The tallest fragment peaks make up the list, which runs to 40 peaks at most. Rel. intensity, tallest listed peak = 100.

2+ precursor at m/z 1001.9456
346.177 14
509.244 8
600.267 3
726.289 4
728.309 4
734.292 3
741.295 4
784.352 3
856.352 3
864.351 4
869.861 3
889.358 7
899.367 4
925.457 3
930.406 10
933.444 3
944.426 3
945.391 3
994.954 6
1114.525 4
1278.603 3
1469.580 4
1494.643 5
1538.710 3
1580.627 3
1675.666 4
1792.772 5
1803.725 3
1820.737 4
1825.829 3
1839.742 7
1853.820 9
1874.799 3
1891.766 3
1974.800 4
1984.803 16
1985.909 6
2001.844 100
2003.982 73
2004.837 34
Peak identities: 346.177: y3 +PVM, 509.244: y4 +Y, 726.289: y6 +GC[Carbamidomethyl], 889.358: y7 +Y, 600.267: b5, 930.406: b8 +C[Carbamidomethyl]GI, 1114.525: b10 +AL, 1494.643: b13 +YGC[Carbamidomethyl], 1853.820: b16 +YPV, 1825.829: a16
Top hit: NKDNQC[Carbamidomethyl]GIALYGC[Carbamidomethyl]YPVM
Reliability: probable
Mods: carbamidomethylation on C6 and carbamidomethylation on C13; Explained intensity: 17%; Bonds covered: 7 of 16; Measured neutral mass: 2001.877 Da; Order taken from the database: N1-Q5, C6-I8, A9-L10, G12-C13, P15-V16

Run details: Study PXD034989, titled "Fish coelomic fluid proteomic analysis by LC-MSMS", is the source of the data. Digestion: trypsin. The spectra were recorded on timsTOF Pro.